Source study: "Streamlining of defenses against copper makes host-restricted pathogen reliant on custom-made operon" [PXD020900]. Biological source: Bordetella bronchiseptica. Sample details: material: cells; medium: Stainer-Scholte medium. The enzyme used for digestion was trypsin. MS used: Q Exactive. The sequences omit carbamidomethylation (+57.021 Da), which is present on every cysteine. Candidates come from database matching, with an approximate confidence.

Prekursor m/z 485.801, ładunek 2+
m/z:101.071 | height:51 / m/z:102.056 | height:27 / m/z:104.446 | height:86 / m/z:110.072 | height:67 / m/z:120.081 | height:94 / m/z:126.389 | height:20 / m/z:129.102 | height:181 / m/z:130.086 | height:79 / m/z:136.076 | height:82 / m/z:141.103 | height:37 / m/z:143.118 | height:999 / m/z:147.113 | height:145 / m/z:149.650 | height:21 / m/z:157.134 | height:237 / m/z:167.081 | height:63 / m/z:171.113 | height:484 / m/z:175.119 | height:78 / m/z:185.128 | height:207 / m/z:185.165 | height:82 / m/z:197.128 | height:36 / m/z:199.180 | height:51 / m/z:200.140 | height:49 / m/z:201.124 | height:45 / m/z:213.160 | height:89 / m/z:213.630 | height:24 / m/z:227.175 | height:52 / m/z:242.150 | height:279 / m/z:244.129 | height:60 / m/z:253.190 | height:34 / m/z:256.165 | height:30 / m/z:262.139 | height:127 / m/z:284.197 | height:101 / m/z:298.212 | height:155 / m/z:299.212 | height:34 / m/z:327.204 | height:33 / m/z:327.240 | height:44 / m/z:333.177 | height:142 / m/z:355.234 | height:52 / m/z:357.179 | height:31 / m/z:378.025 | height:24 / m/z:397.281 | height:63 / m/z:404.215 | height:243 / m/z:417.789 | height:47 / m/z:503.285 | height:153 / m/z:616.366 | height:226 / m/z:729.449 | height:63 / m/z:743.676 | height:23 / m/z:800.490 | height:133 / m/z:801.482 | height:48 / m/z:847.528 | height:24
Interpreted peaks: {"y1 +K": 147.113, "y2 +D": 262.139, "y3 +A": 333.177, "y4 +A": 404.215, "y5 +V": 503.285, "y6 +L": 616.366, "y7 +I": 729.449, "y8 +A": 800.490, "b2 +AV": 171.113, "b3 +A": 242.150, "b4 +I": 355.234, "y1-18": 129.102, "y1-17": 130.086, "y2-18": 244.129, "a2": 143.118, "a4": 327.240, "internal-AI-28": 157.134, "internal-AI": 185.128, "internal-LV-28": 185.165, "internal-IL-28": 199.180, "internal-LV": 213.160, "internal-IL": 227.175, "internal-VAI": 284.197, "internal-AIL": 298.212, "internal-VAAD": 357.179, "internal-VAIL": 397.281}
Candidate sequences: {"AVAILVAADK": 0.99}
Molecular formula: C44H79N11O13 | Calculated mass: 969.5859 Da | Matched intensity: 81% | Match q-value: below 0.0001 | Taxon: Bordetella bronchiseptica | Neutral mass: 969.587 Da | Residues whose order the peaks leave open: A1-V2